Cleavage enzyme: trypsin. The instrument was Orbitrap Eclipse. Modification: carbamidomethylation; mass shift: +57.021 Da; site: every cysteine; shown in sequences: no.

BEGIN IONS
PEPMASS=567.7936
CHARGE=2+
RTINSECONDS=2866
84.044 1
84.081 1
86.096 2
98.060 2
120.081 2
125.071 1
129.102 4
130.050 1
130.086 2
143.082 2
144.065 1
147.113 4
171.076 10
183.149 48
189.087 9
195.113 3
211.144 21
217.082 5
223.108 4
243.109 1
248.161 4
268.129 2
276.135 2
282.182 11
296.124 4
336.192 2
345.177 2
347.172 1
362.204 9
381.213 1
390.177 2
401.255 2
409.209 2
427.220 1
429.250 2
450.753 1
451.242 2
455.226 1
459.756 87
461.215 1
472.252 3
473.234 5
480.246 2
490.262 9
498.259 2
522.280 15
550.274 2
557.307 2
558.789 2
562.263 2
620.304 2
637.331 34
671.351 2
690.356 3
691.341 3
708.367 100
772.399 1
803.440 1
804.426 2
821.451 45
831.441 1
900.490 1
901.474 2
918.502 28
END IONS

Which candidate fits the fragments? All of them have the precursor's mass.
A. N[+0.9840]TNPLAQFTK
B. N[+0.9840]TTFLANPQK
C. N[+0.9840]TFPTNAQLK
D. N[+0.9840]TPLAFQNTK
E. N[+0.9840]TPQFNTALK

Pick D, N[+0.9840]TPLAFQNTK. b and y ions that find a matching peak: 5 for A, 5 for B, 4 for C, 12 for D and 5 for E.

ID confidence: 0.99
Fragment assignments:
147.113	y_1
248.161	y_2
362.204	y_3
490.262	y_4
637.331	y_5
708.367	y_6
821.451	y_7
918.502	y_8
459.756	y_8++
217.082	b_2
427.220	b_4
498.259	b_5
129.102	y_1-H2O
130.086	y_1-NH3
345.177	y_3-NH3
472.252	y_4-H2O
473.234	y_4-NH3
620.304	y_5-NH3
690.356	y_6-H2O
691.341	y_6-NH3
803.440	y_7-H2O
804.426	y_7-NH3
900.490	y_8-H2O
901.474	y_8-NH3
450.753	y_8-H2O++
451.242	y_8-NH3++
296.124	b_3-H2O
409.209	b_4-H2O
480.246	b_5-H2O
189.087	a_2
558.789	p-H2O++
183.149	internal-PL-CO
211.144	internal-PL
243.109	internal-QN
276.135	internal-FQ
282.182	internal-PLA
347.172	internal-AFQ
390.177	internal-FQN
429.250	internal-PLAF
461.215	internal-AFQN
557.307	internal-PLAFQ
671.351	internal-PLAFQN
84.044	immonium Q-NH3
84.081	immonium K-NH3
86.096	immonium L/I
120.081	immonium F